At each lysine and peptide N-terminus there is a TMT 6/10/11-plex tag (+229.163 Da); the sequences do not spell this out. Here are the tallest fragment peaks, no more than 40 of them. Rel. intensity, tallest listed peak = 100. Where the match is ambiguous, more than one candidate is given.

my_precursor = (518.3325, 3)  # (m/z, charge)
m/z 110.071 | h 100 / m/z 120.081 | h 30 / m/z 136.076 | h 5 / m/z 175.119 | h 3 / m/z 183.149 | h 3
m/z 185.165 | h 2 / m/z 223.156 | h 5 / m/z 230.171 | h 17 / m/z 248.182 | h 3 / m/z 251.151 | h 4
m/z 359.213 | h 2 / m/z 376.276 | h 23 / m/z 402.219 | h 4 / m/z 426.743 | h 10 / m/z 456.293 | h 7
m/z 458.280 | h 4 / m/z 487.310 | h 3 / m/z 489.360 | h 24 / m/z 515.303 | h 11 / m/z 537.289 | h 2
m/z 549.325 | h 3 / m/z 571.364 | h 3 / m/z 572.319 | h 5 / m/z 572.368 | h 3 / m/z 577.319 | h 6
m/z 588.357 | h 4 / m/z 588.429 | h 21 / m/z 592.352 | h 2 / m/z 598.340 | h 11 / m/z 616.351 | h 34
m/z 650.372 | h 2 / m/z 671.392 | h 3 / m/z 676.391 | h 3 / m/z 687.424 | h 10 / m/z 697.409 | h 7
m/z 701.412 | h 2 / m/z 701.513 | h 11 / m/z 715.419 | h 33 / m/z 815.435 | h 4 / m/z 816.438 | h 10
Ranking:
* DGLTVHLVIK (0.99)
Theoretical neutral mass: 1551.9754 Da
Intensity explained: 76%
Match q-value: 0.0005
Labelled peaks:
110.071  H immonium
223.156  int HL-CO
230.171  intact tag
251.151  int HL
376.276  y1
402.219  b2
426.743  b6^2
487.310  a3
489.360  y2
515.303  b3
588.357  a4
588.429  y3
598.340  b4-H2O
616.351  b4
687.424  a5
697.409  b5-H2O
701.513  y4
715.419  b5

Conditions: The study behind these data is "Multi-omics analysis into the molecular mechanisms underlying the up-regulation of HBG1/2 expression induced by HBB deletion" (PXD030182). The biological source of the sample is Homo sapiens. Experimental condition: strain: HUDEP2; material: cells; mixed conditions: wild type and HBB knockout. Peptides were produced with trypsin as the protease. Spectra were recorded on LTQ Orbitrap using HCD fragmentation.